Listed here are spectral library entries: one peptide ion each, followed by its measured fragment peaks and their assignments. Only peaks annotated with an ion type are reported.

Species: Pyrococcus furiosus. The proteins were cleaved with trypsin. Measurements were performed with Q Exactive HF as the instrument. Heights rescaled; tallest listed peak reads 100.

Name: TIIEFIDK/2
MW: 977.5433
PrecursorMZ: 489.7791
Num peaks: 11
120.08 5 imm(F)
129.10 4 y1-H2O
187.14 100 a2
215.14 14 b2
243.13 18 int(IE)
262.14 20 y2
375.22 12 y3
390.20 18 int(IEF)
522.29 9 y4
651.34 6 y5
764.41 17 y6
Confidence in the match: confident

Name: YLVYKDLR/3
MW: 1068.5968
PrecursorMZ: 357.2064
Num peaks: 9
136.08 100 imm(Y)
158.09 13 y1-NH3
175.12 43 y1
249.16 15 a2
288.20 43 y2
347.69 4 y5++
403.23 7 y3
531.33 11 y4
694.38 8 y5
Confidence in the match: confident

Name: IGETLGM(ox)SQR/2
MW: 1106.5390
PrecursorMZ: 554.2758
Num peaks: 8
143.12 20 a2
171.11 41 b2
175.12 36 y1
530.27 54 y5-CH4SO
594.26 100 y5
707.34 22 y6
744.39 33 y7-CH4SO
994.47 22 y9
Confidence in the match: confident

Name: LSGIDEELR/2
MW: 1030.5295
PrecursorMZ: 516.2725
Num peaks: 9
173.13 67 a2
175.12 52 y1
201.12 29 b2
240.13 24 b3-H2O
288.20 69 y2
546.29 29 y4
661.31 74 y5
831.42 100 y7
918.45 96 y8
Confidence in the match: confident

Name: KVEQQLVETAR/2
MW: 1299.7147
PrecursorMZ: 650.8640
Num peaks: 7
175.12 29 y1
688.40 27 y6
816.46 34 y7
944.51 23 y8
1055.53 18 y9-H2O
1073.55 100 y9
1172.61 71 y10
Confidence in the match: confident